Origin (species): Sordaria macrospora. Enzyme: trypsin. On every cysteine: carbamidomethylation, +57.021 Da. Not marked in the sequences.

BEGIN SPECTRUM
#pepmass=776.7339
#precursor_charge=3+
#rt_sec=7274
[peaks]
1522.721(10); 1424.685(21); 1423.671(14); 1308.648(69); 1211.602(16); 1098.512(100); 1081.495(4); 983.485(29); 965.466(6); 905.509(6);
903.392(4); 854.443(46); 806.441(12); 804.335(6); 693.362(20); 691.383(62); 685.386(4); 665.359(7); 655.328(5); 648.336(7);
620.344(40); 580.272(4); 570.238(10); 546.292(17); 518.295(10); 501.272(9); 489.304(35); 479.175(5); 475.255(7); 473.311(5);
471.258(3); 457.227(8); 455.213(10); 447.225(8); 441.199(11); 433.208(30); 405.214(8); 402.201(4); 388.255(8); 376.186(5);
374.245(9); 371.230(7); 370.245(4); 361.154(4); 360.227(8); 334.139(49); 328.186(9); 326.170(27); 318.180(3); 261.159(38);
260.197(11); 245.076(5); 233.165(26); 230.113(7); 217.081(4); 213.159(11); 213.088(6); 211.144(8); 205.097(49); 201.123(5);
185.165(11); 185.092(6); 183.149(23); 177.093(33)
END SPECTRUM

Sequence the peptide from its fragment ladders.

Converting the precursor at m/z 776.7339 (3+) to neutral mass gives 2327.180 Da.

With water plus a proton (19.018) as the starting point, the y ladder from the C-terminus reads:
y2 260.197: +241.179 = a gap, perhaps K + L/I
y3 388.255: +128.058 = Q
y4 489.304: +101.049 = T
y5 620.344: +131.040 = M
y6 691.383: +71.039 = A
y7 854.443: +163.060 = Y
y8 983.485: +129.042 = E
y9 1098.512: +115.027 = D
y10 1211.602: +113.090 = L/I
y11 1308.648: +97.046 = P
y12 1423.671: +115.023 = D
Last y ion to whole peptide (MH+): 904.52 = an open gap

b ladder as read from the N-terminus, with a proton (1.007) as the base:
b2 205.097: +204.090 = a gap, perhaps F + G
b3 334.139: +129.042 = E
b4 433.208: +99.069 = V
b5 546.292: +113.084 = L/I
b6 693.362: +147.070 = F
b7 806.441: +113.079 = L/I
b8 905.509: +99.068 = V

What the steps support is (204.090 Da)EVLFLVDPLDEYAMTQ(241.179 Da); they leave the rest open. I and L are not distinguished.

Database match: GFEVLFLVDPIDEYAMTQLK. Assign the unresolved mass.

204.090: GF, 204.090 by calculation
241.179: LK, 241.179 by calculation
The whole peptide comes to 2327.176 Da, against 2327.180 measured.

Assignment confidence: firm
Matched peaks: {"int PI-CO": 183.149, "int DP-CO": 185.092, "int VL-CO": 185.165, "b2": 205.097, "int PI": 211.144, "int DP": 213.088, "int VL": 213.159, "int DE-CO": 217.081, "int TQ": 230.113, "int LF-CO": 233.165, "int DE": 245.076, "y2": 260.197, "int LF": 261.159, "int DPI": 326.170, "int LVD": 328.186, "b3": 334.139, "int VLF": 360.227, "int MTQ": 361.154, "y3-H2O": 370.245, "y3-NH3": 371.230, "int LFL": 374.245, "int FEV": 376.186, "y3": 388.255, "a4": 405.214, "b4": 433.208, "int DPID": 441.199, "int PIDE": 455.213, "int VLFL": 473.311, "int FLVD": 475.255, "int DEYA": 479.175, "y4": 489.304, "a5": 518.295, "b5": 546.292, "y5": 620.344, "y6": 691.383, "b6": 693.362, "b7": 806.441, "y7": 854.443, "b8": 905.509, "y8-H2O": 965.466, "y8": 983.485, "y9-NH3": 1081.495, "y9": 1098.512, "y10": 1211.602, "y11": 1308.648, "y12": 1423.671, "y12 iso1": 1424.685}